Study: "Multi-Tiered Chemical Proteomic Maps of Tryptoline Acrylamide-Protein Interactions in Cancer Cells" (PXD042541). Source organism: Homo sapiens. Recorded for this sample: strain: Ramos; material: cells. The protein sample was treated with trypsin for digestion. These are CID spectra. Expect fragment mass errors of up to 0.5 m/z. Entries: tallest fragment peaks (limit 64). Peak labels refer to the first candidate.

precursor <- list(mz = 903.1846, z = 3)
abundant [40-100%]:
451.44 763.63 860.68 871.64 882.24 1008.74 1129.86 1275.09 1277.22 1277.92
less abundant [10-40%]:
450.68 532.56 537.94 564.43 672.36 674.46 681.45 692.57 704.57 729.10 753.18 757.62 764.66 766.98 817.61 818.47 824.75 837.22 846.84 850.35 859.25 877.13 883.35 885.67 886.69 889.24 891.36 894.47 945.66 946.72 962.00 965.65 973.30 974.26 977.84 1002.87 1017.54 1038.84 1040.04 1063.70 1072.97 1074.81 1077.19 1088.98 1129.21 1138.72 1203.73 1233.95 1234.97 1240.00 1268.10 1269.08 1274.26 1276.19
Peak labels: 451.44 (y(1) +K(tmtpro)), 564.43 (y(2) +L), 692.57 (y(3) +Q), 763.63 (y(4) +A), 1063.70 (y(6) +YH), 1233.95 (y(8) +GL), 753.18 (y(11)^2 +GTL), 882.24 (y(13)^2 +EE), 1002.87 (y(15)^2 +LQ), 1088.98 (y(17)^2 +TA), 704.57 (b(4)), 945.66 (b(6) +LQ), 1074.81 (b(7) +E), 1203.73 (b(8) +E), 681.45 (b(10)^2 +GT), 973.30 (b(15)^2), 1008.74 (b(16)^2 +A), 1072.97 (b(17)^2 +Q), 729.10 (b(11)-18^2), 757.62 (b(12)-18^2), 532.56 (y(6)^2 or b(2)), 817.61 (b(5) or y(12)^2), 1129.21 (b(18)^2 or y(18)-18^2), 764.66 (y(4) iso1), 1234.97 (y(8) iso1)
Top candidate: (tmtpro)-QVTALQEEGTLGLYHAQLK(tmtpro)
Probability: 99%
Other candidates: none
Molecular formula: C109[13C]14H201N27[15N]4O36
Mass error: +4.4 ppm
Species: Homo sapiens